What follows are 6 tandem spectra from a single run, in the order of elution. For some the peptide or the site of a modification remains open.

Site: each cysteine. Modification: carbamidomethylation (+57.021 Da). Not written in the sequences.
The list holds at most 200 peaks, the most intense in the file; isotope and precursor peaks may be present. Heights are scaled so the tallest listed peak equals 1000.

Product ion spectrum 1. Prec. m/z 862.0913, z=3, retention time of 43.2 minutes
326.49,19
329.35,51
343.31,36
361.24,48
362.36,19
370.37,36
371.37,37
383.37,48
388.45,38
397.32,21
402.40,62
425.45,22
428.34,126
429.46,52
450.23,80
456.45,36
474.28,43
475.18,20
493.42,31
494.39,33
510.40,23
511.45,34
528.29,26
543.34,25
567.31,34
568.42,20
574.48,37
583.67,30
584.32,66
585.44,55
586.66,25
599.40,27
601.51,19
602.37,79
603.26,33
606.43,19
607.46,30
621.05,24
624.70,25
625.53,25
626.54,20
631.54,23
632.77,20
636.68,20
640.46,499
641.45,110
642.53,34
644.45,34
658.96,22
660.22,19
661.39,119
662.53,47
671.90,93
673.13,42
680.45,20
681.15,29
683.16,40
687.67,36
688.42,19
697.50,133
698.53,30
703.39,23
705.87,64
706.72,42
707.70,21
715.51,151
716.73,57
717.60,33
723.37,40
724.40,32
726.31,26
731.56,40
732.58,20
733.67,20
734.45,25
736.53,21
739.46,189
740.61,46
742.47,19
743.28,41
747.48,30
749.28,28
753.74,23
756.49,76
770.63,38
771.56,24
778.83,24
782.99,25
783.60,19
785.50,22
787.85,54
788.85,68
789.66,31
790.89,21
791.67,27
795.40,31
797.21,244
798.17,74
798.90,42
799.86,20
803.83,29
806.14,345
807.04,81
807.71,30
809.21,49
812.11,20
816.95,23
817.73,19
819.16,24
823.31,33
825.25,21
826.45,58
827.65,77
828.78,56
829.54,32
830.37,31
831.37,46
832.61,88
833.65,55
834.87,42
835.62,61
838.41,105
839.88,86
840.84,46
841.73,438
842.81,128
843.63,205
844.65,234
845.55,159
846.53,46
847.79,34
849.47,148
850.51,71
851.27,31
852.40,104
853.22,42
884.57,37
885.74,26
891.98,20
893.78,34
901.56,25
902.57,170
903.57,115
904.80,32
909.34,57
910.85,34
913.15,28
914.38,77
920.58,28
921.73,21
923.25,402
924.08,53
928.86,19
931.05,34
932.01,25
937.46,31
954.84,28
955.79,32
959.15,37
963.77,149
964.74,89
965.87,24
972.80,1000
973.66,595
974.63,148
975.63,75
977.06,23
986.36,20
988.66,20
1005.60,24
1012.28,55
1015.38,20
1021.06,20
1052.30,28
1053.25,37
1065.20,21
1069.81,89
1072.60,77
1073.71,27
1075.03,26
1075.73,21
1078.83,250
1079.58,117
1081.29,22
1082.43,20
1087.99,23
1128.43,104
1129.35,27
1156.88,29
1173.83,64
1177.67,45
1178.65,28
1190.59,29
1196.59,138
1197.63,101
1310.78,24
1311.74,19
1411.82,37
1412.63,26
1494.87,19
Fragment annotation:
b17^2 972.80
y6 640.46
b15^2 841.73
b16^2 923.25
b14^2 806.14
b19^2 1078.83
b14-18^2 or y15-17^2 797.21
y7 739.46
y8 902.57
b17-18^2 963.77
y4 428.34
y8 isotope 903.57
y6 isotope 641.45
b20^2 1128.43
b19-18^2 1069.81
b15-18^2 832.61
y3 329.35
y7 isotope 740.61
y5 543.34
y14 1494.87
Likeliest peptide: KTHIQDNHDGTYTVAYVPDVPGR at M+1
ID confidence: low, 55%
Also possible: KTHIQDN(+0.98)HDGTYTVAYVPDVPGR (very low, 30%); KTHIQ(+0.98)DNHDGTYTVAYVPDVPGR (very low, 5%)
Measured neutral mass: 2583.252 Da (M+1 peak)

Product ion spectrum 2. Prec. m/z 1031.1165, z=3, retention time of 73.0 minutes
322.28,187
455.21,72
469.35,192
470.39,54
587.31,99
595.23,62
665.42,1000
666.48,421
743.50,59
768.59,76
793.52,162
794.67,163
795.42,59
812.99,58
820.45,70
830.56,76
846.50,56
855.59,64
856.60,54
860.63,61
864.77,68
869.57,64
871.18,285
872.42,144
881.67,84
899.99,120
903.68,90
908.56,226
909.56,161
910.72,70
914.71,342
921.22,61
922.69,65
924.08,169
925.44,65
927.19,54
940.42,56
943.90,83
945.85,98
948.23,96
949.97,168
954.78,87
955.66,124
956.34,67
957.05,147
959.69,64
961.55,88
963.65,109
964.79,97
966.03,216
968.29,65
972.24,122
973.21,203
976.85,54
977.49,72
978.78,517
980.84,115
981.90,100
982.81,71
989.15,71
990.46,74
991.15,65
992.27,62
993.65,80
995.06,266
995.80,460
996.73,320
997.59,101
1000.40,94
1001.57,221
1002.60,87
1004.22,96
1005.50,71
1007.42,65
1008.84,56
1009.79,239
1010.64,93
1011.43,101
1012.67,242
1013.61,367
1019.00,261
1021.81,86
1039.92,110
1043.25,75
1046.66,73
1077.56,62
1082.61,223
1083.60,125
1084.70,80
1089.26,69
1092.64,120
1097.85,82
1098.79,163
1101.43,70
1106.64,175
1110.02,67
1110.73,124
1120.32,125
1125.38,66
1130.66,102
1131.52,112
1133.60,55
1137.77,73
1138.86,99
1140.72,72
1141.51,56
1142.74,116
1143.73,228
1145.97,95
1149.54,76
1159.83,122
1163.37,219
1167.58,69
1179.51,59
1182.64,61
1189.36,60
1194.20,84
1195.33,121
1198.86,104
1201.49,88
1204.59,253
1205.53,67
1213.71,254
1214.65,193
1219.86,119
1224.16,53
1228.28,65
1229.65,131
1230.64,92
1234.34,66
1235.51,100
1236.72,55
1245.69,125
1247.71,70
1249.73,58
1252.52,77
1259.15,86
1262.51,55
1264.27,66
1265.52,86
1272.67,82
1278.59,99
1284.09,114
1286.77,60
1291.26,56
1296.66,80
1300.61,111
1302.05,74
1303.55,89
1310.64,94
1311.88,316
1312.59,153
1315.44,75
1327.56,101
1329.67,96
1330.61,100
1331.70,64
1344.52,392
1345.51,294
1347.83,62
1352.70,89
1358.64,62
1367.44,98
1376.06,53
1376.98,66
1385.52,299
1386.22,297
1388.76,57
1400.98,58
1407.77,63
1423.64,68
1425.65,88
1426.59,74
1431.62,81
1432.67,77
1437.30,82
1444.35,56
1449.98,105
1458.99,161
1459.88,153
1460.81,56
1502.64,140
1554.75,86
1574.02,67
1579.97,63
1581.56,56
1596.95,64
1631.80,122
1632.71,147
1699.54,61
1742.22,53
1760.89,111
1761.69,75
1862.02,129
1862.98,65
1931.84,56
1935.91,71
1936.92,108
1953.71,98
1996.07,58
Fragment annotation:
y5 665.42
y8 995.80
y5 isotope 666.48
b14 1344.52
y16-18^2 914.71
y8 isotope 996.73
b26^2 1311.88
b27^2 1385.52
b14 isotope 1345.51
b24^2 1213.71
y7 908.56
b11 1001.57
y3 469.35
y2 322.28
y6 793.52
b28^2 1458.99
y7 isotope 909.56
b17 isotope 1632.71
b16 1502.64
y10 1229.65
b13 1245.69
b17 1631.80
y21^2 1195.33
y9 1142.74
b18 1760.89
b12 1130.66
y11 1330.61
b7 587.31
y10 isotope 1230.64
b11 isotope 1002.60
b15 1431.62
b15 isotope 1432.67
b23^2 1149.54
y14^2 830.56
b18 isotope 1761.69
y19^2 1110.02
y11 isotope 1331.70
y3 isotope 470.39
Likeliest peptide: ANSAEGGN(+0.98)GLEEDVSAEETSFSDQPVFFR at M+1
ID confidence: moderate, 80%
Also possible: AN(+0.98)SAEGGNGLEEDVSAEETSFSDQPVFFR at M+1 (very low, 5%)
Measured neutral mass: 3090.328 Da (M+1 peak)

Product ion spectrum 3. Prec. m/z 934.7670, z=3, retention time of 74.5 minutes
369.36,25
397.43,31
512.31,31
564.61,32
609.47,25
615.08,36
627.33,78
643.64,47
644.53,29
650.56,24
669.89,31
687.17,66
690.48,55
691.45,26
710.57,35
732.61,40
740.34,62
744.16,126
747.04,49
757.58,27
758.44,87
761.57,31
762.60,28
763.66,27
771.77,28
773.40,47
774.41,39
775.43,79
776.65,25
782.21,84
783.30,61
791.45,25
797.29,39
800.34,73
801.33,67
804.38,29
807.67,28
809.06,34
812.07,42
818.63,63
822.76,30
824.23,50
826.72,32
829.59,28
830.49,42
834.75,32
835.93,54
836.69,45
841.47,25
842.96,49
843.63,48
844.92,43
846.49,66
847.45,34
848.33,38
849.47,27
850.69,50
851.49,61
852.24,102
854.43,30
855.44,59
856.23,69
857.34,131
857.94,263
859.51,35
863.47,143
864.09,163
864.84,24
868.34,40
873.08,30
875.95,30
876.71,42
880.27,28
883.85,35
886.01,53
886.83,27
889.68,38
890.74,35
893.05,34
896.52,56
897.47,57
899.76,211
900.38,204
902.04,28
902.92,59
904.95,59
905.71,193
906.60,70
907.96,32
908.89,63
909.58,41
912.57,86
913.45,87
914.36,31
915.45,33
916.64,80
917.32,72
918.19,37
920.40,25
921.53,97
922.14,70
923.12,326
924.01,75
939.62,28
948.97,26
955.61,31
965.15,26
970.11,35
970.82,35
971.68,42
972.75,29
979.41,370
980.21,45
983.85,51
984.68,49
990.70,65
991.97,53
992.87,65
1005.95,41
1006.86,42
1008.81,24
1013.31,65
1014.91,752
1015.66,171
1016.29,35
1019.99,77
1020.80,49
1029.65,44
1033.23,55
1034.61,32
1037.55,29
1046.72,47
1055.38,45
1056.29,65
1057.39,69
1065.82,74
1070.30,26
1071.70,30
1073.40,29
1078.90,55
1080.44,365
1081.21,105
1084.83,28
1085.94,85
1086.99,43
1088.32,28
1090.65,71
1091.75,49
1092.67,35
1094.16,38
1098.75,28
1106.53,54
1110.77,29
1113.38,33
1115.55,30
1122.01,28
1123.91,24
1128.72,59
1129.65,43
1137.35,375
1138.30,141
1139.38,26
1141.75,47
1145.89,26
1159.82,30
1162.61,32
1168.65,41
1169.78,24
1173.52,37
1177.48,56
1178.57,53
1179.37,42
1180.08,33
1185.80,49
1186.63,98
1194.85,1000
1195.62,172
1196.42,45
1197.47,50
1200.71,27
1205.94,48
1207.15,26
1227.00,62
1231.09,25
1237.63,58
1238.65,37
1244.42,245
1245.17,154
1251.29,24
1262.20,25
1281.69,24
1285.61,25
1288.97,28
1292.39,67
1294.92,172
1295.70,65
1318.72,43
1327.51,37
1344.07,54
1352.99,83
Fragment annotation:
y22^2 1194.85
y19^2 1014.91
y21^2 1137.35
y18^2 979.41
y20^2 1080.44
y23^2 1244.42
b17^2 899.76
y24^2 1294.92
y24^3 863.47
y16^2 857.34
y14^2 744.16
y17^2 921.53
y17-18^2 912.57
Likeliest peptide: VDTVNN(+0.98)MADELINSGHSDAATIAEWK
ID confidence: low, 40%
Also possible: VDTVNNMADELIN(+0.98)SGHSDAATIAEWK (very low, 25%); VDTVN(+0.98)NMADELINSGHSDAATIAEWK (very low, 25%)
Too few site-determining ions to place the modification firmly.
Measured neutral mass: 2801.279 Da

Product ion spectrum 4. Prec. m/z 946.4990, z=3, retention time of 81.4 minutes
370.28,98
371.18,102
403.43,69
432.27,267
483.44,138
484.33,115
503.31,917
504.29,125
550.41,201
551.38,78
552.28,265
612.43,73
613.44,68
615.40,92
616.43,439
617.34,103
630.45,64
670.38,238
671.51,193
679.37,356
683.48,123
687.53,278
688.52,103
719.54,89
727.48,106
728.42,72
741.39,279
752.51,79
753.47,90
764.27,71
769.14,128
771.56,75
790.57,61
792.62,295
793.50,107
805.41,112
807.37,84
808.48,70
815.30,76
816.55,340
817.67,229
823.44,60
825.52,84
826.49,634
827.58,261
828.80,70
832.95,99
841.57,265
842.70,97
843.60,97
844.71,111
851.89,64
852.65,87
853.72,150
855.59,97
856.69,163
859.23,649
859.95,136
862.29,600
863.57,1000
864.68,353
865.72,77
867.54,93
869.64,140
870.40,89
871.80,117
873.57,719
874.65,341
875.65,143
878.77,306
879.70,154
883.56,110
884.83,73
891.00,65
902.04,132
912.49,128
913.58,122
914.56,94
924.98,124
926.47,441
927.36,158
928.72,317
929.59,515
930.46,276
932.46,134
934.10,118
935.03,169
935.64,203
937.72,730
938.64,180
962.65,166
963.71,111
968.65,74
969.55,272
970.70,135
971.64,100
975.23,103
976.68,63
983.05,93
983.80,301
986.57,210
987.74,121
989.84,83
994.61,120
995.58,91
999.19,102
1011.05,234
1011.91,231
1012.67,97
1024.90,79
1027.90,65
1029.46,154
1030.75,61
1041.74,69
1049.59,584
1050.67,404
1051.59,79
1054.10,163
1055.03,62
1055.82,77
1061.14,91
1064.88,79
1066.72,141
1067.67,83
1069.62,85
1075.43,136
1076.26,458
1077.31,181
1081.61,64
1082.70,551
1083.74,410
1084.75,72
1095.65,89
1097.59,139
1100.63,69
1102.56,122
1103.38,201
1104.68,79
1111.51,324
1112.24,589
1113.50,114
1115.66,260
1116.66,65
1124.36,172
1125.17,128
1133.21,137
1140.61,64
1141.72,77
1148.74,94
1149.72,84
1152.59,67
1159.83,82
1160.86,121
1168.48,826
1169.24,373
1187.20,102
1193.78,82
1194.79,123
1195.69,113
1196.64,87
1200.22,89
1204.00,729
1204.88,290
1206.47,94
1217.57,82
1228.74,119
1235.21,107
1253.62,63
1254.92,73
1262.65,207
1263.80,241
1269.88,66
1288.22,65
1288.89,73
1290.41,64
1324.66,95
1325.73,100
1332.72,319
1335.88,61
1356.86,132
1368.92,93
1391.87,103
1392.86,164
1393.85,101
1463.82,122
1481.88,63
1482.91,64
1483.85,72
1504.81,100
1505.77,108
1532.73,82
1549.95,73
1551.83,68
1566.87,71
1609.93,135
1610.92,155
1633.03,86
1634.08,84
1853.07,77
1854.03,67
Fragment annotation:
y4 503.31
b22^2 1168.48
b23^2 1204.00
y8 873.57
b16^2 862.29
b10 1082.70
b20^2 1076.26
b17^2 926.47
y5 616.43
b10 isotope 1083.74
y8 isotope 874.65
y7 816.55
b21^2 1111.51
y16^2 878.77
y14^2 792.62
y6 687.53
b9 969.55
y3 432.27
b8 841.57
y10 1115.66
y7 isotope 817.67
y9 986.57
y17^2 935.03
b15 isotope 1610.92
y10-18 1097.59
b15 1609.93
b9 isotope 970.70
y12 1356.86
y4 isotope 504.29
b14-18 1463.82
y9 isotope 987.74
y11 1228.74
b15^2 805.41
y22^2 1235.21
y5 isotope 617.34
y6 isotope 688.52
y18^2 999.19
b8 isotope 842.70
b18^2 983.05
y19^2 1055.82
y9-18 968.65
y14-17 1566.87
y10 isotope 1116.66
b14 isotope 1482.91
b14 1481.88
b8-18 823.44
Likeliest peptide: LLAAACQLQLN(+0.98)GNLQLELGEALAQER
ID confidence: moderate, 70%
Also possible: LLAAACQLQLNGN(+0.98)LQLELGEALAQER (very low, 15%)
Too few site-determining ions to place the modification firmly.
Measured neutral mass: 2836.475 Da

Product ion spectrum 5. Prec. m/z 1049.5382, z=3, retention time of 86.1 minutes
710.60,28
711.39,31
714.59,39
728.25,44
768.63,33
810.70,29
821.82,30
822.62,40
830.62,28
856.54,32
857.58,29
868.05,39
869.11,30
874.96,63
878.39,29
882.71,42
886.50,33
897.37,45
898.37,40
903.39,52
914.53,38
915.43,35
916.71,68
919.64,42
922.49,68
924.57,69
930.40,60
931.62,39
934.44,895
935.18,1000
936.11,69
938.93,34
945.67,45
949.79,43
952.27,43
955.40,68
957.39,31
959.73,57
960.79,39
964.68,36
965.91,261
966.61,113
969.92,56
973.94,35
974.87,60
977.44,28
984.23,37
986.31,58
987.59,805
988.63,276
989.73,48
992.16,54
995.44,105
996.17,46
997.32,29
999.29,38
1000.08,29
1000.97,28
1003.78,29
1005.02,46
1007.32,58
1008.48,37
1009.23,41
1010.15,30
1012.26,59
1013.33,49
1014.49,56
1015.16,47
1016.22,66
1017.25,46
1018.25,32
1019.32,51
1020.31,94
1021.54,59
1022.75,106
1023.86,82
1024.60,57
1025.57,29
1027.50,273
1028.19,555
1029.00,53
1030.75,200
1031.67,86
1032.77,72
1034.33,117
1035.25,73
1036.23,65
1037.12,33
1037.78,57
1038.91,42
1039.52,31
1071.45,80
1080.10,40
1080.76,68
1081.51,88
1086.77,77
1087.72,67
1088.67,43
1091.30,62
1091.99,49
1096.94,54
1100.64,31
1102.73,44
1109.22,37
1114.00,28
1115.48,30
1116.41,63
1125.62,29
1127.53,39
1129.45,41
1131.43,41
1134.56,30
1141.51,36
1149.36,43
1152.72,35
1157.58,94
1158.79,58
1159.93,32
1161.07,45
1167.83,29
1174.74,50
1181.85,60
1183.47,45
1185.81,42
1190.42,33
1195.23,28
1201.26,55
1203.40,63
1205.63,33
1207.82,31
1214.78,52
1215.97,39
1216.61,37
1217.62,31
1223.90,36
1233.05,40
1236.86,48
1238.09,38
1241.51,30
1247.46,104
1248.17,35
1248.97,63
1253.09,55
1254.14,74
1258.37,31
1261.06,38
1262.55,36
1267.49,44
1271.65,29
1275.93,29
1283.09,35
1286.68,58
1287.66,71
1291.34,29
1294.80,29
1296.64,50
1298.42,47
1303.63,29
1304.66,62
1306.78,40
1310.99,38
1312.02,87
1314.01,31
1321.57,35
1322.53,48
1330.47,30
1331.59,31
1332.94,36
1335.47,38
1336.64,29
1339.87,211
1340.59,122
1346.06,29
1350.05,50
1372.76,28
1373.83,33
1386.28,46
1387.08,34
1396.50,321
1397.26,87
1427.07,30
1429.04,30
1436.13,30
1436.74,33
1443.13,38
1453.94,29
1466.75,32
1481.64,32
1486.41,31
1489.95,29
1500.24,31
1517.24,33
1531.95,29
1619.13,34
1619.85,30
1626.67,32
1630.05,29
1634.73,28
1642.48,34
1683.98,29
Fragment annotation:
y9 987.59
y25^2 1396.50
y9 isotope 988.63
b10-17 1027.50
y24^2 1339.87
b19^2 1030.75
b18^2 995.44
y22^2 1247.46
y11 1157.58
b20-18^2 or b20-17^2 1071.45
Likeliest peptide: LAGILGQMMECVSLDKLEAVPSEEALVSR at M+1
ID confidence: moderate, 70%
Also possible: LAGILGQ(+0.98)MMECVSLDKLEAVPSEEALVSR (very low, 5%)
A deamidated peptide is hard to tell from a heavier isotope of the unmodified one.
Measured neutral mass: 3145.593 Da (M+1 peak)

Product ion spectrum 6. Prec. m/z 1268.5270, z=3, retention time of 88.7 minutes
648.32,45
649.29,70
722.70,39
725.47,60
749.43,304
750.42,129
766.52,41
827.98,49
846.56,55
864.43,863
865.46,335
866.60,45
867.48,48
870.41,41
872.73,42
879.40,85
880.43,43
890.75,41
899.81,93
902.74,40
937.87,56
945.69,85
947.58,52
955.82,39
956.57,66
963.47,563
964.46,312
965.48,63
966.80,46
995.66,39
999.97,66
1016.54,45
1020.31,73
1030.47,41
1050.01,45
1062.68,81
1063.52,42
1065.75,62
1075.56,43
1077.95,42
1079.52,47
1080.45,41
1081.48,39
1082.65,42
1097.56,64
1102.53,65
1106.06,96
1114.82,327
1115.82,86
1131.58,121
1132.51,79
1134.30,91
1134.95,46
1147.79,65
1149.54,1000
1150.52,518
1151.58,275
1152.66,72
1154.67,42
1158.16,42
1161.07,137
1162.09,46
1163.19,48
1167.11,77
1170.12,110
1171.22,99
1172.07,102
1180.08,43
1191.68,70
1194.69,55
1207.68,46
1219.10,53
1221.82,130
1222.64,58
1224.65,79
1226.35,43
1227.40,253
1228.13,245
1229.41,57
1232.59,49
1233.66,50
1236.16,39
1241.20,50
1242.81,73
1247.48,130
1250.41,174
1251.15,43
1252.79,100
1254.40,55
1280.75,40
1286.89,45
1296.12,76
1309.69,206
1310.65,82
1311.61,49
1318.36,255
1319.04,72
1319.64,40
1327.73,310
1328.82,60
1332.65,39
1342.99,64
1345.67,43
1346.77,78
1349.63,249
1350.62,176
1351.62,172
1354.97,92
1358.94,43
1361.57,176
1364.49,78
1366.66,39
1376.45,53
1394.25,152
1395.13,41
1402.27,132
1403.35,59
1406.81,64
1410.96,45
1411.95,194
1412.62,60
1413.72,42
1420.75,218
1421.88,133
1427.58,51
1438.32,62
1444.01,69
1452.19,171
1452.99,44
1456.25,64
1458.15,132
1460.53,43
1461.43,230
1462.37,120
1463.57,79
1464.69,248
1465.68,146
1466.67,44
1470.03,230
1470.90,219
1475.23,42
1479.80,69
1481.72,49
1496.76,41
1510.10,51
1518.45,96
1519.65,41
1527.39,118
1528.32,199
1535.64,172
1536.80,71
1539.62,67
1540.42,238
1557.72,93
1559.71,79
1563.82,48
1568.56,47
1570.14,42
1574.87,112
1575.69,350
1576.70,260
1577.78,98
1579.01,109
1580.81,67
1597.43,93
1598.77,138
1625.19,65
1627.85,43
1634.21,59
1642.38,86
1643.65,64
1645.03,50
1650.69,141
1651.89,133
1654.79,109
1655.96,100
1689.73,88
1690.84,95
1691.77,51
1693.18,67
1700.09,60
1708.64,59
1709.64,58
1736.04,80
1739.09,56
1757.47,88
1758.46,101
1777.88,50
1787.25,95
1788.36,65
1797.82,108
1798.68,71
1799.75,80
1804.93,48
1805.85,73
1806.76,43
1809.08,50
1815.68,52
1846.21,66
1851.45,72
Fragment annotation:
y9 1149.54
y7 864.43
y8 963.47
y9 isotope 1150.52
b13 1575.69
y7 isotope 865.46
y19^2 1114.82
y8 isotope 964.46
b23^2 1327.73
y6 749.43
b13 isotope 1576.70
y11 1349.63
y12 1464.69
b24^2 1420.75
b11 1361.57
y11 isotope 1350.62
y13 1535.64
y24^2 1394.25
y12 isotope 1465.68
y14 1650.69
b20-18^2 1161.07
y14 isotope 1651.89
y25^2 1458.15
y21^2 1221.82
y6 isotope 750.42
b9 or y9-18 1131.58
b20^2 1170.12
y28^2 1654.79
y15 1797.82
y27^2 1597.43
b13-18 1557.72
b30^2 1757.47
b28^2 1642.38
y13 isotope 1536.80
y15 isotope 1798.68
y5 648.32
b8 1016.54
b7-18 870.41
Likeliest peptide: TETYDDYKDETTIDDSIM(+15.99)DADSLWVDTQDDDR at M+1
ID confidence: high, 90%
Formula: C157H232N38O70S
Measured neutral mass: 3802.559 Da (M+1 peak)
Order taken from the database: T1-Y4, D6-Y7, D9-T11, T12-I13, D14-I17, S22-L23, D31-R32

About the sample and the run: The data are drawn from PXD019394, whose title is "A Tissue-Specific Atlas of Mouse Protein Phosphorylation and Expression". The sample comes from Mus musculus. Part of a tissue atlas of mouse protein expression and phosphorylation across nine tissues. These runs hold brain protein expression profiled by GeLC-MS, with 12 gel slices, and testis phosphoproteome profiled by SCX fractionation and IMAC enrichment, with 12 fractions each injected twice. Tissue protein extracts separated by SDS-PAGE (65 µg), gel slices digested in-gel with trypsin; phosphopeptides enriched by SCX fractionation and IMAC; LC-MS/MS on LTQ-Velos-Orbitrap. Recorded for this sample: run type: fraction series; material: brain; extract: whole proteome, in-gel tryptic digest; fraction: 2. Enzyme: trypsin. Fragmentation by CID. Fragment m/z values are accurate only to about 0.5.